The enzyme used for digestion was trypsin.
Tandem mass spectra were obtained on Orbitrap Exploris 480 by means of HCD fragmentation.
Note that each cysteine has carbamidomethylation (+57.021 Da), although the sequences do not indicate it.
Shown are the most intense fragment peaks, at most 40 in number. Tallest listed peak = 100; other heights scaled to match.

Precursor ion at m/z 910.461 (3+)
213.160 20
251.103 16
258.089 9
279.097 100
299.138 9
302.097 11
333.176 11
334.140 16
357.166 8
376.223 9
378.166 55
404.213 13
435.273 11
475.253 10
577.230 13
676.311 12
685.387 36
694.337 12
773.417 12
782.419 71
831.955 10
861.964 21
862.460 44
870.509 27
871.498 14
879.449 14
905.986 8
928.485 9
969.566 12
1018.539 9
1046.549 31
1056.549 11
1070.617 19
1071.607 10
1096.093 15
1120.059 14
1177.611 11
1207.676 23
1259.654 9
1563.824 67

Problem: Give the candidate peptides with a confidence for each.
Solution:
* YDVLGADGEFVPCVHTVGKPLAAGEK [secure]

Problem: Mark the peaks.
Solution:
- 279.10: b2
- 782.42: y15++
- 1563.82: y15
- 378.17: b3
- 685.39: y7
- 870.51: y9
- 1207.68: y12
- 213.16: internal VL
- 1070.62: y11
- 334.14: internal GEF
- 251.10: a2
- 1120.06: y22++
- 404.21: y4
- 969.57: y10
- 773.42: y15-H2O++
- 694.34: internal PCVHTV
- 302.10: internal DGE
- 333.18: y3
- 475.25: y5
- 831.96: y16++
- 258.09: internal PC